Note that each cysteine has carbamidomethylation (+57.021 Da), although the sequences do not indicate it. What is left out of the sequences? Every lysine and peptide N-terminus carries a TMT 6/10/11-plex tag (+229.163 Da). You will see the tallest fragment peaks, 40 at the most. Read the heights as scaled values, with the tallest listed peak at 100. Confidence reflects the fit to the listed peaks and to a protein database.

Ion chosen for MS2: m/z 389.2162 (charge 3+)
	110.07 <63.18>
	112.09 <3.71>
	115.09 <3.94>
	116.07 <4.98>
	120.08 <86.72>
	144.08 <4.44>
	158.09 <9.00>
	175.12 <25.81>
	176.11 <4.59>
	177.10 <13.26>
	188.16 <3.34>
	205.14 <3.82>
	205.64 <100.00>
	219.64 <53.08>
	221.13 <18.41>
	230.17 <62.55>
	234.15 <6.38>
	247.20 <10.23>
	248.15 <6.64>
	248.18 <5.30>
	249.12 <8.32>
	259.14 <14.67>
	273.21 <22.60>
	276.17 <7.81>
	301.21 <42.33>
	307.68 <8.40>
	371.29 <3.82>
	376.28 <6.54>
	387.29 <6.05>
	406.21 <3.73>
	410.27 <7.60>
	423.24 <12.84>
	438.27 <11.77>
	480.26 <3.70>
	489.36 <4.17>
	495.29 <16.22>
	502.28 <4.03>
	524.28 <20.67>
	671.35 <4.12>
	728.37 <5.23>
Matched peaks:
175.12  y1
276.17  y2
423.24  y3
524.28  y4
671.35  y5
728.37  y6
301.21  b1
438.27  b2
219.64  b2++
495.29  b3
248.15  b3++
158.09  y1-NH3
259.14  y2-NH3
406.21  y3-NH3
273.21  a1
410.27  a2
221.13  internal FT-CO
249.12  internal FT
110.07  imm. H
112.09  imm. R-NH3
120.08  imm. F
230.17  tag ion
Top candidate: AHGFTFTR (prob. 99%)
Modifications: only the fixed ones
Molecular formula: C51[13C]4H81N14[15N]O13
Calculated mass: 1164.6243 Da
Share of listed intensity explained: 72%
Taxon: Mus musculus
Order not shown by the fragments: none

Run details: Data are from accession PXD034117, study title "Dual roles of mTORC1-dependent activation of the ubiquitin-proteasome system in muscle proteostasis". Taxon: Mus musculus. Conditions of this sample: material: skeletal muscle. Proteolysis was carried out with trypsin. MS instrument: Q Exactive HF.